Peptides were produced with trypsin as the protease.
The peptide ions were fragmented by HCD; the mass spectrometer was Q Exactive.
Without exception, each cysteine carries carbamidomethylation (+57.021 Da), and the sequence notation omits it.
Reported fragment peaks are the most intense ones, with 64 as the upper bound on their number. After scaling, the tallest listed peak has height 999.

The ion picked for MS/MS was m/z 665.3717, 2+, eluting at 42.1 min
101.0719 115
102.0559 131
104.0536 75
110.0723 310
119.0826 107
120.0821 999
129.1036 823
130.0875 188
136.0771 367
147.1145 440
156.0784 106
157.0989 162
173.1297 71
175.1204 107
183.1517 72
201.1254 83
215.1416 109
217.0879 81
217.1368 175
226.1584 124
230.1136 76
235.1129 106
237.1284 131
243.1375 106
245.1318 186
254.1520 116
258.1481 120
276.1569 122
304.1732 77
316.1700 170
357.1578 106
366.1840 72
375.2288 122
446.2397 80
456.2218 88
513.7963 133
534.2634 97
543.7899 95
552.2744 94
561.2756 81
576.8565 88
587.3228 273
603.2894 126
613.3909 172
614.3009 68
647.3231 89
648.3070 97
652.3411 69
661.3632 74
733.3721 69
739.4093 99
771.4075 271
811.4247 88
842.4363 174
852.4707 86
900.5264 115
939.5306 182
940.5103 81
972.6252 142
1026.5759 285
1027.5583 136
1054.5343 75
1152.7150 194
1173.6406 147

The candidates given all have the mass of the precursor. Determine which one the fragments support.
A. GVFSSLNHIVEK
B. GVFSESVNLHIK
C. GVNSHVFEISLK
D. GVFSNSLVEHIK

A fits best.

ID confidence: 0.99
Fragment matches:
| m/z | ion |
|---|---|
| 102.0559 | E immonium |
| 110.0723 | H immonium |
| 120.0821 | F immonium |
| 129.1036 | a(2) |
| 130.0875 | y(1)-NH3 |
| 147.1145 | y(1) |
| 157.0989 | b(2) |
| 173.1297 | internal SL-CO |
| 201.1254 | internal SL |
| 258.1481 | y(2)-H2O |
| 276.1569 | y(2) |
| 304.1732 | b(3) |
| 375.2288 | y(3) |
| 513.7963 | y(9)²⁺ |
| 587.3228 | y(10)²⁺ |
| 739.4093 | y(6) |
| 842.4363 | b(8) |
| 939.5306 | y(8) |
| 1026.5759 | y(9) |
| 1173.6406 | y(10) |